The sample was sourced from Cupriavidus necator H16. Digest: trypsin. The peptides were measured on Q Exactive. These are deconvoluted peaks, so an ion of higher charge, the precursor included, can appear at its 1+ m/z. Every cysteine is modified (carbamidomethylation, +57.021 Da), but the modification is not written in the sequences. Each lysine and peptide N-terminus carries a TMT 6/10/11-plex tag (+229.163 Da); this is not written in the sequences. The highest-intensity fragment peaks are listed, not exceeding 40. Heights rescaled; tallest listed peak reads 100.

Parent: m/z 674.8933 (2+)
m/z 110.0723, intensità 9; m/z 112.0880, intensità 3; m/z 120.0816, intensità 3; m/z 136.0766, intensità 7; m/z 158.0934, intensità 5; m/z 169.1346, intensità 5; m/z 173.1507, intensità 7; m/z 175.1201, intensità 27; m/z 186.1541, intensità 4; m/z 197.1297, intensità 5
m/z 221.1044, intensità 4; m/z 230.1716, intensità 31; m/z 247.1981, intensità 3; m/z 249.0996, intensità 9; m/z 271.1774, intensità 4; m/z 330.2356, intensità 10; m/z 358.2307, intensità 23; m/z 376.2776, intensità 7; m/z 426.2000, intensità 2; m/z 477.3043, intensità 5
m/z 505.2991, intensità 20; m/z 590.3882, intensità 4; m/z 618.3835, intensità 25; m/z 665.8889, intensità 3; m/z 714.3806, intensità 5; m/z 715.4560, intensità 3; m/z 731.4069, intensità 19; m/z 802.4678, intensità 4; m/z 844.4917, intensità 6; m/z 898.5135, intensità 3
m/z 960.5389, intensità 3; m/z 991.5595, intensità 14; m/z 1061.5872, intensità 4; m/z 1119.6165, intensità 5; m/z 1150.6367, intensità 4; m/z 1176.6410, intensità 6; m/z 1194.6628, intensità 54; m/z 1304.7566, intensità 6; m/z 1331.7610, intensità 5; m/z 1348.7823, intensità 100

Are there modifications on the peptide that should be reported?
No.

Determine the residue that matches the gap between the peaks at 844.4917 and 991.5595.
Delta = 147.0678; match: phenylalanine (F) (residue mass 147.0684).

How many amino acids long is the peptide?
Its length is 10 residues.

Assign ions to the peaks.
112.09,imm. R-NH3
120.08,imm. F
158.09,y1-NH3
175.12,y1
230.17,whole tag
271.18,y2-NH3
330.24,a1
358.23,b1
477.30,a2
505.30,b2
590.39,a3
618.38,b3
665.89,precursor-H2O²⁺
714.38,y7-NH3
731.41,y7
802.47,b5
844.49,y8
960.54,b7
991.56,y9
1061.59,b8
1348.78,precursor

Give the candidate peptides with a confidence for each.
QFLPSTGTLR
Match probability: 99%

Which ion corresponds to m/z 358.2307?
m/z: 358.2307 | Ion: b1 | Description: the first residue (Q), charge 1+

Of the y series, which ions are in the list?
y1, y7, y8 and y9.

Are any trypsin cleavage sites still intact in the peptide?
None present.

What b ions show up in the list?
b1, b2, b3, b5, b7 and b8.